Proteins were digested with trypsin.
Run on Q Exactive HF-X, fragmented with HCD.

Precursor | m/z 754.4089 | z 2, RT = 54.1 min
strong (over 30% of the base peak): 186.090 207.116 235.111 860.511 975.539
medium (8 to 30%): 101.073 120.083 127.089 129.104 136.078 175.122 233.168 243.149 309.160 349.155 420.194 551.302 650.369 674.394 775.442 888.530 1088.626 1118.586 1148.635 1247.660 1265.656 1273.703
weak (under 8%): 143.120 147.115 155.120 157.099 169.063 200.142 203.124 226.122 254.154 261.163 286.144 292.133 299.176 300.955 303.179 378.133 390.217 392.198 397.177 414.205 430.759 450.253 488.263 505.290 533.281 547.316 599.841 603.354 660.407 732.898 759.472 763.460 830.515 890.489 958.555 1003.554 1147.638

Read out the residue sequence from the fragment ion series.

Precursor record: m/z 754.4089 | charge 2+ | neutral mass 1506.803 Da.

Start at 19.018 (water plus a proton) and follow the y series from the C-terminus:
y1 175.122: +156.104 = R
y2 303.179: +128.057 = Q
y3 450.253: +147.074 = F
y4 551.302: +101.049 = T
y5 650.369: +99.067 = V
y6 763.460: +113.091 = L/I
y7 860.511: +97.051 = P
y8 975.539: +115.028 = D
y9 1088.626: +113.087 = L/I
y11 1273.703: +185.077 = possibly A + N, or G + Q (order not shown)
Intact peptide (MH+) less the final y ion: 234.11 = possibly A + Y, or F + S, or H + P (order not shown)

Stepping through the b ions from the N-terminus, beginning from a proton (1.007):
b2 235.111: +234.104 = possibly A + Y, or F + S, or H + P (order not shown)
b3 292.133: +57.022 = G
b4 420.194: +128.061 = Q
b5 533.281: +113.087 = L/I

Combined: <234.104>GQLDPLVTFQR. These steps give only the mass of each gap. Any L could be I.

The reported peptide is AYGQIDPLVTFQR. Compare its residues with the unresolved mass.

AY accounts for the 234.104 gap (calc. 234.100).
Peptide mass: 1506.783 Da (calculated).

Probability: 99%
Labelled peaks: 175.12 -> y1 | 303.18 -> y2 | 450.25 -> y3 | 551.30 -> y4 | 650.37 -> y5 | 763.46 -> y6 | 860.51 -> y7 | 430.76 -> y7(2+) | 975.54 -> y8 | 1088.63 -> y9 | 1273.70 -> y11 | 235.11 -> b2 | 292.13 -> b3 | 420.19 -> b4 | 533.28 -> b5 | 599.84 -> y10-H2O(2+) | 207.12 -> a2 | 392.20 -> a4 | 186.09 -> int(GQ) | 299.18 -> int(GQI) | 349.16 -> int(YGQ) | 414.21 -> int(GQID) | 101.07 -> imm Q | 120.08 -> imm F | 136.08 -> imm Y